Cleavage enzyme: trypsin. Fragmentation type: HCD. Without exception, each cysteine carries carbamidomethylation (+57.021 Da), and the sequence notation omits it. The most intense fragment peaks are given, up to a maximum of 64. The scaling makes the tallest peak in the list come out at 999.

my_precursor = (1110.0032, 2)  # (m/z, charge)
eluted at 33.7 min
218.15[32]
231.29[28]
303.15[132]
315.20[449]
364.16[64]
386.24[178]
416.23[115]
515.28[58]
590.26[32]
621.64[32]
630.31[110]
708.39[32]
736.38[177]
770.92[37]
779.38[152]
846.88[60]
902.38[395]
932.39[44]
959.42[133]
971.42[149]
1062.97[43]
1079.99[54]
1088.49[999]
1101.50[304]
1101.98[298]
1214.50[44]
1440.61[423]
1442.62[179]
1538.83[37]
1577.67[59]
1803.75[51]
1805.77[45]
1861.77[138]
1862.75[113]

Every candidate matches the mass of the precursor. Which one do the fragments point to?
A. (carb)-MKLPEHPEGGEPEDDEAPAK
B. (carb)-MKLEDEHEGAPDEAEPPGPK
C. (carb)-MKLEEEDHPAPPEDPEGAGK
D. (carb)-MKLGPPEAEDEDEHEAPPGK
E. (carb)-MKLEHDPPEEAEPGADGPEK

A, that is, (carb)-MKLPEHPEGGEPEDDEAPAK. Series b and y, matched ions: 13 for A, 4 for B, 4 for C, 4 for D and 4 for E.

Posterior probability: 99%
Matched peaks: 218.15 -> y2, 303.15 -> b2, 315.20 -> y3, 364.16 -> internal PEH, 386.24 -> y4, 416.23 -> b3, 515.28 -> y5, 630.31 -> y6, 779.38 -> b6, 902.38 -> y17++, 971.42 -> y9, 1440.61 -> y14, 1577.67 -> y15, 1803.75 -> y17